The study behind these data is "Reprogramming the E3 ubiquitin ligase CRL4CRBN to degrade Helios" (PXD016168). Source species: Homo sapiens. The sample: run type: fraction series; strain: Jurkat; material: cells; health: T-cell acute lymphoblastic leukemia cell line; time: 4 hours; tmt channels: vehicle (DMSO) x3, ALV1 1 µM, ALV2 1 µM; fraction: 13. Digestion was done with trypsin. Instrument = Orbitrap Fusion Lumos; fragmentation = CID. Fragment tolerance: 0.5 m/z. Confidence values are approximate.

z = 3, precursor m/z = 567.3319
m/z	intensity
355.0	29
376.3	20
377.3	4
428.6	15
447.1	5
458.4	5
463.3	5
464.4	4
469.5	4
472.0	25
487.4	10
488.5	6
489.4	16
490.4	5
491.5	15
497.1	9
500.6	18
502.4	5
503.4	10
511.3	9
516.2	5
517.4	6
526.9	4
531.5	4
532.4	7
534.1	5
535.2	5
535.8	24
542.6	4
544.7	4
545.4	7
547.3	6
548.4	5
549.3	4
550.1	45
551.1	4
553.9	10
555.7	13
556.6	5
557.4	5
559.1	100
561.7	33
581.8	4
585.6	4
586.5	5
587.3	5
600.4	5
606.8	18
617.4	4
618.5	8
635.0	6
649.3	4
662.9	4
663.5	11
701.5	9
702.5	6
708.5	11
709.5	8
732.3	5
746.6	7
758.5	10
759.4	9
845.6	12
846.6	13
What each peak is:
y1 376.3
y2 489.4
y4 701.5
y5 758.5
y6 845.6
y7^2+ 497.1
b2 458.4
b4 708.5
b4^2+ 355.0
b5^2+ 428.6
b6^2+ 472.0
b7^2+ 500.6
y3-H2O 586.5
b7-H2O^2+ 491.5
precursor-H2O^3+ 561.7
y1 isotope 377.3
y2 isotope 490.4
Sequences that fit:
* (tmt)-EVLHFSGPDLK(tmt) (confident)
Modified residues: a TMT 6/10/11-plex tag on the N-terminus and a TMT 6/10/11-plex tag on K11
Molecular formula: C73[13C]8H128N16[15N]2O21
Mass error: +1.7 ppm
Explained intensity: 35%
Bond coverage: 7 of 10
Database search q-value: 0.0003
From protein: DNA repair protein XRCC3 (XRCC3, O43542)
Residues: 26-36
Species: Homo sapiens
Neutral mass: 1698.974 Da
Residues the ladder does not order: E1-V2, L3-H4, P8-D9